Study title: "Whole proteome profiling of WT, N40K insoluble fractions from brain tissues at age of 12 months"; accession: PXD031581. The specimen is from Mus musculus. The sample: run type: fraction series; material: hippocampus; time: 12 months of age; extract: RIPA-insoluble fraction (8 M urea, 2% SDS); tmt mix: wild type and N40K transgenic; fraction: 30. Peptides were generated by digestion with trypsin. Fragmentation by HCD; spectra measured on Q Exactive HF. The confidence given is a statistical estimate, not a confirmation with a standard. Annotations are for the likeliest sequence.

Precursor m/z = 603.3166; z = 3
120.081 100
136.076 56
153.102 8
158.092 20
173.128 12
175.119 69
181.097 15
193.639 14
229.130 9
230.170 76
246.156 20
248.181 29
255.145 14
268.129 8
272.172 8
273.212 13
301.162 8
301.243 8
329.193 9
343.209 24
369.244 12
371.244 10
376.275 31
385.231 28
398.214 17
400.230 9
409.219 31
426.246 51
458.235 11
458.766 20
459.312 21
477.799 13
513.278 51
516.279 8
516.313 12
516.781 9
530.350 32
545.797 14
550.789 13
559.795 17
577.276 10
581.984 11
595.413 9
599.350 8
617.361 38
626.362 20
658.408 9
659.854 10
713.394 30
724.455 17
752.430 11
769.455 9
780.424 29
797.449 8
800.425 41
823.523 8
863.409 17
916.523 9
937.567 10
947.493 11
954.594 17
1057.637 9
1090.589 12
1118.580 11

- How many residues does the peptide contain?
  Residues: 13.

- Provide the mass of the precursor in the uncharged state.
  (m/z − 1.00728) × 3 = 1806.928 Da.

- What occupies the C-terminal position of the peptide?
  That is arginine (R).

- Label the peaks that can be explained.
  imm(F) at 120.081, imm(Y) at 136.076, y1-NH3 at 158.092, y1 at 175.119, b1++ at 193.639, y2-NH3 at 229.130, cleaved tag at 230.170, y2 at 246.156, y3-CH4SO at 329.193, y4-CH4SO at 426.246, y5-CH4SO at 513.278, b6++ at 516.279, b2-NH3 at 516.313, b6++ isotope at 516.781, b7-H2O++ at 550.789, b7++ at 559.795, y5 at 577.276, precursor-CH4SO+++ at 581.984, b3-NH3 at 617.361, y6-CH4SO at 626.362, b9++ at 659.854, y7-CH4SO at 713.394, a4 at 769.455, b4-NH3 at 780.424, b4 at 797.449, y8-CH4SO at 800.425, y9-CH4SO at 947.493, a7 at 1090.589, b7 at 1118.580

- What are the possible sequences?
  (tmt)-RFTYFSSLSPM(ox)AR (almost certain, 99%)

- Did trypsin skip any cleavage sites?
  1; cleavage was missed after R1.

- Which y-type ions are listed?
  y1, y2 and y5.

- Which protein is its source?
  Uncharacterized protein C1orf198 homolog (Q8C3W1), residues 29 to 41.

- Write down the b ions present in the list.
  b1, b4, b6, b7 and b9.